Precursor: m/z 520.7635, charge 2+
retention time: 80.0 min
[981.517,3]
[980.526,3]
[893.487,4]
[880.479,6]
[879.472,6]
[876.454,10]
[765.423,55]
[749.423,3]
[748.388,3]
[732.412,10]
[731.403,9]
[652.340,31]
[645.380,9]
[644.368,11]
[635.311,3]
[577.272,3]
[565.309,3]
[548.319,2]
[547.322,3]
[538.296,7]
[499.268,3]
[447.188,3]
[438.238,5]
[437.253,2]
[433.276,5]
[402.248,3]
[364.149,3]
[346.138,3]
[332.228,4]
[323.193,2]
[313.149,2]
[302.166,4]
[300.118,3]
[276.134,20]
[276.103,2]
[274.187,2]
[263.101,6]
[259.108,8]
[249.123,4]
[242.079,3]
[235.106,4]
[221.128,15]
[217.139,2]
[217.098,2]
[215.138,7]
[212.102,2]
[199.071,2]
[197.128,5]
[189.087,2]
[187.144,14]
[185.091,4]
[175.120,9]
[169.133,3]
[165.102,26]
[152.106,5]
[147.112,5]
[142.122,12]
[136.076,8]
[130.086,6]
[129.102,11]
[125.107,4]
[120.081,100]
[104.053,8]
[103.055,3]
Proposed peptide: SGMLSYGLGR
Confidence: 0.98
Mods: none; Molecular formula: C44H73N13O14S; Calculated monoisotopic mass: 1039.5121 Da; Share of listed intensity explained: 24%; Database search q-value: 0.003; Protein match: Lipid transferase CIDEB (Cideb, O70303); Location: 112-121; Protein's organism: Mus musculus; Order taken from the database: S1-M3, G7-G9
Peak assignments:
[981.517,3] ?
[980.526,3] ?
[893.487,4] ?
[880.479,6] ?
[879.472,6] ?
[876.454,10] ?
[765.423,55] y7+
[749.423,3] ?
[748.388,3] y7-NH3+
[732.412,10] ?
[731.403,9] ?
[652.340,31] y6+
[645.380,9] ?
[644.368,11] ?
[635.311,3] y6-NH3+
[577.272,3] ?
[565.309,3] y5+
[548.319,2] ?
[547.322,3] ?
[538.296,7] ?
[499.268,3] ?
[447.188,3] ?
[438.238,5] ?
[437.253,2] ?
[433.276,5] ?
[402.248,3] y4+
[364.149,3] ?
[346.138,3] ?
[332.228,4] ?
[323.193,2] ?
[313.149,2] ?
[302.166,4] ?
[300.118,3] ?
[276.134,20] ?
[276.103,2] b3+
[274.187,2] ?
[263.101,6] ?
[259.108,8] ?
[249.123,4] ?
[242.079,3] ?
[235.106,4] ?
[221.128,15] ?
[217.139,2] ?
[217.098,2] ?
[215.138,7] ?
[212.102,2] ?
[199.071,2] ?
[197.128,5] ?
[189.087,2] ?
[187.144,14] ?
[185.091,4] ?
[175.120,9] y1+
[169.133,3] ?
[165.102,26] ?
[152.106,5] ?
[147.112,5] ?
[142.122,12] ?
[136.076,8] Imm-Y
[130.086,6] ?
[129.102,11] ?
[125.107,4] ?
[120.081,100] ?
[104.053,8] Imm-M
[103.055,3] ?
Probably mixed in: LTFDTTFSPNTGKK (3+, m/z 519.60): 147.112 = y1+; 215.138 = b2+; 332.228 = y3+; 433.276 = y4+; 547.322 = y5+; 731.403 = y7+

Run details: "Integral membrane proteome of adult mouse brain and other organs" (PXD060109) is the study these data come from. The sample comes from Mus musculus. Recorded for this sample: genotype: wild type; material: intestine; extract: integral membrane fraction (carbonate-extracted); time: adult. Proteins were digested with trypsin.